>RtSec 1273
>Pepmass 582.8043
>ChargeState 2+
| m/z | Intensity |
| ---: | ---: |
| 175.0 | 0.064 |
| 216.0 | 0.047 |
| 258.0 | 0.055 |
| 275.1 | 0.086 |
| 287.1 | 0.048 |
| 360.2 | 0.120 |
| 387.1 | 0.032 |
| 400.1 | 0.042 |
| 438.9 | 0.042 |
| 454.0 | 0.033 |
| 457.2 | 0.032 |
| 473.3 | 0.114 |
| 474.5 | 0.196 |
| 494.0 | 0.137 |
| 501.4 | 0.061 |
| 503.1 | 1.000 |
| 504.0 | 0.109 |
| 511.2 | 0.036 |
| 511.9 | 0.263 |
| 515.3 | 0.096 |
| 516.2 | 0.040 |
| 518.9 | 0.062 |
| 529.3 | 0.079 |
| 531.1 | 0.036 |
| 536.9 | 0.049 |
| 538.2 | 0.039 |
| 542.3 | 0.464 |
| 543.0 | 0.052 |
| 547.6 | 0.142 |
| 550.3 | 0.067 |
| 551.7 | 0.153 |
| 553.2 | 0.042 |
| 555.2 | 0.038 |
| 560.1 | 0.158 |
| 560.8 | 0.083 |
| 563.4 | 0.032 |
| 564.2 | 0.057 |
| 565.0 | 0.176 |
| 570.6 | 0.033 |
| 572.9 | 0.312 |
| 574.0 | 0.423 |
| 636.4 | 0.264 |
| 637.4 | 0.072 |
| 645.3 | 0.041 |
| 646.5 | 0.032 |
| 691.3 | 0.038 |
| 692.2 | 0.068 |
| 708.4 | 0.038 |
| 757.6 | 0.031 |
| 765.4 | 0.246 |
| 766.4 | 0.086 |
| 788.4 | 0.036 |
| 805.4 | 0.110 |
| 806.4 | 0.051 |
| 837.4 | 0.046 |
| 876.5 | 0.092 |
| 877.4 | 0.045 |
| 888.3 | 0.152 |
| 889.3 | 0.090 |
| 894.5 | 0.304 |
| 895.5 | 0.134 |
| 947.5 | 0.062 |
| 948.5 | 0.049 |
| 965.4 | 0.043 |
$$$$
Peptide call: AAQEEYIK[Carbamidomethyl]R (strong)
Intensity explained: 35%; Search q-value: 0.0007; Observed mass: 1163.594 Da
Fragment annotation: 175.0 is y1 | 360.2 is y2 | 400.1 is b4 | 473.3 is y3 | 511.2 is b5-H2O | 511.9 is y7++ | 529.3 is b5 | 574.0 is parent-H2O++ | 636.4 is y4 | 637.4 is y4 M+1 | 692.2 is b6 | 765.4 is y5 | 766.4 is y5 M+1 | 805.4 is b7 | 806.4 is b7 M+1 | 876.5 is y6-H2O | 894.5 is y6 | 895.5 is y6 M+1

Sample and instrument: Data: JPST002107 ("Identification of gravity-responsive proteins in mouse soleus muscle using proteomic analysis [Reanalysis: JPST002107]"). The sample was sourced from Mus musculus. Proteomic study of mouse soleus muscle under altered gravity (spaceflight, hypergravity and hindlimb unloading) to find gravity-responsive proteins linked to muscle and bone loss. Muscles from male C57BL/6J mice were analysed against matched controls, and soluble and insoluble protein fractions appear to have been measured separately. Sample conditions: strain: C57BL/6J; material: soleus muscle; treatment: hypergravity. Peptides were generated by digestion with trypsin. Measurements were performed with LTQ Orbitrap Elite as the instrument. Fragment masses are of low resolution, good to about 0.5 m/z.